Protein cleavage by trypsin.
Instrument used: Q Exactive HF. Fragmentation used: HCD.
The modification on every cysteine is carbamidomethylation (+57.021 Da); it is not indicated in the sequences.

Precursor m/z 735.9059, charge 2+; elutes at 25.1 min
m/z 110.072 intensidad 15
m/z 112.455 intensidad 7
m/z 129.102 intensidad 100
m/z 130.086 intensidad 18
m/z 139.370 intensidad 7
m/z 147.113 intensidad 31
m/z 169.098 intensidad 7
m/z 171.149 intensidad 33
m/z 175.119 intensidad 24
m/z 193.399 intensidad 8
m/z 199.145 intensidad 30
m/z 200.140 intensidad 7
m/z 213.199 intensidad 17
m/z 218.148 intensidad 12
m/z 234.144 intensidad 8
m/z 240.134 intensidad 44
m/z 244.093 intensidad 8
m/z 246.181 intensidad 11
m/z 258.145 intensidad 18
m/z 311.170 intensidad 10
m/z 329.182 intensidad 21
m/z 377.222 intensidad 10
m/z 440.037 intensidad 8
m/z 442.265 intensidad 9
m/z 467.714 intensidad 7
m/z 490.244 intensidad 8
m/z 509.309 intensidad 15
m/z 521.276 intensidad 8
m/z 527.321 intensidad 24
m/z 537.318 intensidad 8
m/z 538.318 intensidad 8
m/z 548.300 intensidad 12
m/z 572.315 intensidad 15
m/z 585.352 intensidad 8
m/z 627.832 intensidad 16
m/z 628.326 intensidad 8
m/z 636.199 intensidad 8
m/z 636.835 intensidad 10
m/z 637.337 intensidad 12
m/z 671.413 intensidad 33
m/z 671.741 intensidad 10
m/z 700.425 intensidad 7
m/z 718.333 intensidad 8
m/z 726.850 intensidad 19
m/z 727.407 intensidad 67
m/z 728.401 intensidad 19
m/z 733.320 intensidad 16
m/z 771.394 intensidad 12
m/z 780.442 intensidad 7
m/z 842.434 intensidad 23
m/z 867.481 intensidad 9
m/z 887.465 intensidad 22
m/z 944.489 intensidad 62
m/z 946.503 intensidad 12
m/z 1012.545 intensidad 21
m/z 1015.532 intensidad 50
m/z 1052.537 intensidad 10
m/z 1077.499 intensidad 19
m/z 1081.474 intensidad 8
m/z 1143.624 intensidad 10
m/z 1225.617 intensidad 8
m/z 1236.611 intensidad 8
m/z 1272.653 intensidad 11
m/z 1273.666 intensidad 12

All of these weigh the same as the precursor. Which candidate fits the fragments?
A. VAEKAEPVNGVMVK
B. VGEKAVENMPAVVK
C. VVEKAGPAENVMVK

Answer: C

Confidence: near certain
Identified fragments: y1-H2O at 129.102, y1-NH3 at 130.086, y1 at 147.113, a2 at 171.149, b2 at 199.145, y2 at 246.181, EKA-H2O internal at 311.170, EKA internal at 329.182, y3 at 377.222, b5-H2O at 509.309, b5 at 527.321, y11²⁺ at 572.315, y12-H2O²⁺ at 627.832, y12-NH3²⁺ at 628.326, y12²⁺ at 636.835, y12²⁺ iso1 at 637.337, y8 at 887.465, y9 at 944.489, y10 at 1015.532, y11 at 1143.624, b12 at 1225.617, y12 at 1272.653, y12 iso1 at 1273.666